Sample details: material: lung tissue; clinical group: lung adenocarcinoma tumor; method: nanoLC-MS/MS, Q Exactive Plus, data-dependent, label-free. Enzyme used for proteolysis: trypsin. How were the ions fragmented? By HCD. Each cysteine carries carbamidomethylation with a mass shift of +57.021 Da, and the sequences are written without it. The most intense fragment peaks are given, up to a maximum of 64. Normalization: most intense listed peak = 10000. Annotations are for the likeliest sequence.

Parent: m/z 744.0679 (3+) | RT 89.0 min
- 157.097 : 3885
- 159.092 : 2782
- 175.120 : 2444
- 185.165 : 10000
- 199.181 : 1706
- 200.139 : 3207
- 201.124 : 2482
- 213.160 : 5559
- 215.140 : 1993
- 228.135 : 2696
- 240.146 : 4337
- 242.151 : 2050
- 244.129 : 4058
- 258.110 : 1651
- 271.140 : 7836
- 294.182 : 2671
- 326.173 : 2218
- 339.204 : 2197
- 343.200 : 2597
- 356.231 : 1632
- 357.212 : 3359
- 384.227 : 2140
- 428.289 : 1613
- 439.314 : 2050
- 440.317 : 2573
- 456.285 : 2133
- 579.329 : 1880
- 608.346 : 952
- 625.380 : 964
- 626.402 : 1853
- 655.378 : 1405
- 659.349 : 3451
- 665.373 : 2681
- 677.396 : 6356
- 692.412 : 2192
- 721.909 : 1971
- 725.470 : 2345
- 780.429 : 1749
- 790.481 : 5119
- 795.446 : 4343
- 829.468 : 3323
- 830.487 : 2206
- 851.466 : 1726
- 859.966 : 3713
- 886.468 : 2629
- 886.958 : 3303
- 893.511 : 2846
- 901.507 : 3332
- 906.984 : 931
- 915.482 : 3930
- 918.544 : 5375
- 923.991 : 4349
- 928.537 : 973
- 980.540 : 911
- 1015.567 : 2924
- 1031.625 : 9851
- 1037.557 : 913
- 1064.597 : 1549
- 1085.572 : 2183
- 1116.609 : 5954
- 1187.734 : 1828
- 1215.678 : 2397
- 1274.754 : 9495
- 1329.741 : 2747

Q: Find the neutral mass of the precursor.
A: 2229.182 Da = 3 × (m/z − 1.00728).

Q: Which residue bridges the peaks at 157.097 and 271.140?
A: Difference 114.043, in line with asparagine (N) (residue mass 114.043).

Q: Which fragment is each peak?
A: y1 +R (175.12), y4 +FKE (579.33), y5 +L (692.41), y6 +H (829.47), y7 +V (928.54), y8 +S (1015.57), y9 +T (1116.61), y10 +V (1215.68), y10++ (608.35), y11 +N (1329.74), y11++ (665.37), y12++ +L (721.91), y13++ +F (795.45), y14++ +E (859.97), y15++ +Q (923.99), y16++ +L (980.54), y17++ +N (1037.56), b2 +GV (157.10), b3 +N (271.14), b4 +L (384.23), y14-NH3++ (851.47), y15-NH3++ (915.48), a4 (356.23)

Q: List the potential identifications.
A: GVNLQEFLNVTSVHLFKER
ID confidence: very high, 99%

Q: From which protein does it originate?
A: Coagulation factor XIII A chain (F13A1, P00488), residues 39 to 57.

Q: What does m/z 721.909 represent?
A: You are looking at y12++ at m/z 721.909, which corresponds to the last 12 residues (LNVTSVHLFKER), charge 2+.

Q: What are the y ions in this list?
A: y1, y4, y5, y6, y7, y8, y9, y10, y11, y12, y13, y14, y15, y16 and y17.